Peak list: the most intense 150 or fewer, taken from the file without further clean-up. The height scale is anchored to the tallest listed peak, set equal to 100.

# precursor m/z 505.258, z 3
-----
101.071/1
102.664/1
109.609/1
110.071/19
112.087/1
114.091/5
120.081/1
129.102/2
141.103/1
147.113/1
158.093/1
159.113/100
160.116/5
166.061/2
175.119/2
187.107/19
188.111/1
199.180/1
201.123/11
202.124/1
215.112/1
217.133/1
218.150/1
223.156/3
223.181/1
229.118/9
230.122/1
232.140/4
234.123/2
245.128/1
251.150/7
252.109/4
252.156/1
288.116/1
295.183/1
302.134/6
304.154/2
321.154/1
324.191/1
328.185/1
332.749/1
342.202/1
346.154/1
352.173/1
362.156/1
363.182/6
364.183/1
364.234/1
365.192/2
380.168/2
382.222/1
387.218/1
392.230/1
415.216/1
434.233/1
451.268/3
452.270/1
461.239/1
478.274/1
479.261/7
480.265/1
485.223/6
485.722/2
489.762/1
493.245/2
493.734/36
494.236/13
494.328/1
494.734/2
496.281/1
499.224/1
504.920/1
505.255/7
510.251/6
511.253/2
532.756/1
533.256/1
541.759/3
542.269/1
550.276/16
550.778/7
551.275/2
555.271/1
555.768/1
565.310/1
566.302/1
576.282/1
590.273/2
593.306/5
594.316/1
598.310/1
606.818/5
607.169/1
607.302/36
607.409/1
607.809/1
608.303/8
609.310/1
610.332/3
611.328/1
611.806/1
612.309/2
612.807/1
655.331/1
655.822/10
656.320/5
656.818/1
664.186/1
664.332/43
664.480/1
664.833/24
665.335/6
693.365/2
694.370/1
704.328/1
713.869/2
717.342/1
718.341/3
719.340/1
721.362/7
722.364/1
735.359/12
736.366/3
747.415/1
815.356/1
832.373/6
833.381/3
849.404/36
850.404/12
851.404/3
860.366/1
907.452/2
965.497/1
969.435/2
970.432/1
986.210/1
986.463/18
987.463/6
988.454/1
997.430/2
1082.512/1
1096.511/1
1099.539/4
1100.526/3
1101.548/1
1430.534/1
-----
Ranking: {"SVDILHNQPFMGR": "99%"}
Modified residues: none; Backbone bonds with an ion: 12 of 12; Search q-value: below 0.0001; From protein: RNP-1 like RNA-binding protein (Amuc_0967, B2UQR4); Residues: 156-168; Taxon: Akkermansia muciniphila; Precursor neutral mass: 1512.752 Da; Residues whose order the peaks leave open: none
Fragment ions:
m/z 175.119: y1
m/z 232.140: y2
m/z 363.182: y3
m/z 510.251: y4
m/z 607.302: y5
m/z 304.154: y5^2+
m/z 735.359: y6
m/z 849.404: y7
m/z 986.463: y8
m/z 493.734: y8^2+
m/z 1099.539: y9
m/z 550.276: y9^2+
m/z 606.818: y10^2+
m/z 664.332: y11^2+
m/z 713.869: y12^2+
m/z 187.107: b2
m/z 302.134: b3
m/z 415.216: b4
m/z 158.093: y1-17
m/z 215.112: y2-17
m/z 346.154: y3-17
m/z 590.273: y5-17
m/z 832.373: y7-17
m/z 969.435: y8-17
m/z 485.223: y8-17^2+
m/z 1082.512: y9-17
m/z 541.759: y9-17^2+
m/z 598.310: y10-17^2+
m/z 655.331: y11-18^2+
m/z 655.822: y11-17^2+
m/z 159.113: a2
m/z 505.255: p^3+
m/z 201.123: int(DI-28)
m/z 217.133: int(PF-28)
m/z 223.156: int(LH-28)
m/z 229.118: int(DI)
m/z 245.128: int(PF)
m/z 251.150: int(LH)
m/z 252.109: int(HN)
m/z 328.185: int(VDI)
m/z 342.202: int(DIL)
m/z 364.234: int(ILH)
m/z 365.192: int(LHN)
m/z 380.168: int(HNQ)
m/z 478.274: int(ILHN)
m/z 479.261: int(DILH)
m/z 101.071: imm Q
m/z 110.071: imm H
m/z 112.087: imm R-17
m/z 120.081: imm F
m/z 160.116: a2 13C
m/z 188.111: b2 13C
m/z 202.124: int(DI-28) 13C
m/z 230.122: int(DI) 13C
m/z 252.156: int(LH) 13C
m/z 364.183: y3 13C
m/z 480.265: int(DILH) 13C
m/z 485.722: y8-17^2+ 13C
m/z 494.236: y8^2+ 13C
m/z 494.734: y8^2+ 13C2
m/z 511.253: y4 13C
m/z 550.778: y9^2+ 13C
m/z 551.275: y9^2+ 13C2
m/z 608.303: y5 13C
m/z 609.310: y5 13C2
m/z 656.320: y11-17^2+ 13C
m/z 656.818: y11-17^2+ 13C2
m/z 664.833: y11^2+ 13C
m/z 665.335: y11^2+ 13C2
m/z 736.366: y6 13C
m/z 833.381: y7-17 13C
m/z 850.404: y7 13C
m/z 851.404: y7 13C2
m/z 970.432: y8-17 13C
m/z 987.463: y8 13C

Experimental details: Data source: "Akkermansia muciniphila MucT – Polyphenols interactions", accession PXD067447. The specimen is from Akkermansia muciniphila ATCC BAA-835. Conditions of this sample: strain: MucT (ATCC BAA-835); material: cells; medium: basal medium; treatment: vehicle control; time: 21 h. Cleaved with trypsin. Measured on Orbitrap Exploris 480 (HCD).